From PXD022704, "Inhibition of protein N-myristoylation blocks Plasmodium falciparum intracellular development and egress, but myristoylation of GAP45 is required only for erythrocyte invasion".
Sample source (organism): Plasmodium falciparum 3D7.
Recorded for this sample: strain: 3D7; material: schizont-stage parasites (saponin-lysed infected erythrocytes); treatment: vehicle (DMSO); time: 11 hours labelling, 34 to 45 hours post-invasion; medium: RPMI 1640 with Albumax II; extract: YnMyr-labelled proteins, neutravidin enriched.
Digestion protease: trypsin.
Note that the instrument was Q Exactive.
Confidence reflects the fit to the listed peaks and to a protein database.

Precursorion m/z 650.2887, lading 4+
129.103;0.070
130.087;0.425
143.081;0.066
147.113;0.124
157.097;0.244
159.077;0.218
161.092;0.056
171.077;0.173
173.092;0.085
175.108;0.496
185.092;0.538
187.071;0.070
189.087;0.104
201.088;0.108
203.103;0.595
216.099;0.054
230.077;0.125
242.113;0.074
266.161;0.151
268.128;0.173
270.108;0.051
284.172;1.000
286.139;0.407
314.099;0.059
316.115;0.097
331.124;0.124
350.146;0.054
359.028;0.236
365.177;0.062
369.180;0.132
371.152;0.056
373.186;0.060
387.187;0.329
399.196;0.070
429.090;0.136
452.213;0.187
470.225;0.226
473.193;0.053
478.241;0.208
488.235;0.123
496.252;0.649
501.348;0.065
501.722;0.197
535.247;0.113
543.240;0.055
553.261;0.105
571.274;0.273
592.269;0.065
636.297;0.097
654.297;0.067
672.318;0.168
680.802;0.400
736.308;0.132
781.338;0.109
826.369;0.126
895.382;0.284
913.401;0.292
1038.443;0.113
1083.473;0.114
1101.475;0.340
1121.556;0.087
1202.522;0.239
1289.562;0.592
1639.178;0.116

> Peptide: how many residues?
The peptide has 25 residues.

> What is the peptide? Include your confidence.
{"TTTTTTTTNDAEASTSTSSENPN[+0.9840]HK": "98%"}

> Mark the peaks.
147.11 -> y1 | 284.17 -> y2 | 399.20 -> y3 | 496.25 -> y4 | 826.37 -> y7 | 913.40 -> y8 | 1101.48 -> y10 | 1202.52 -> y11 | 1289.56 -> y12 | 680.80 -> y13++ | 895.38 -> y17++ | 203.10 -> b2 | 129.10 -> y1-H2O | 130.09 -> y1-NH3 | 266.16 -> y2-H2O | 478.24 -> y4-H2O | 1083.47 -> y10-H2O | 185.09 -> b2-H2O | 286.14 -> b3-H2O | 387.19 -> b4-H2O | 488.24 -> b5-H2O | 175.11 -> a2 | 159.08 -> internal AS | 161.09 -> internal ST-CO | 171.08 -> internal ST-H2O | 173.09 -> internal AE-CO | 187.07 -> internal DA | 189.09 -> internal ST | 201.09 -> internal AE | 216.10 -> internal TN | 230.08 -> internal ND | 316.12 -> internal DAE | 331.12 -> internal TND | 350.15 -> internal PN[+0.9840]H

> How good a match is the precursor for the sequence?
Calc. m/z 650.2876, error +1.7 ppm.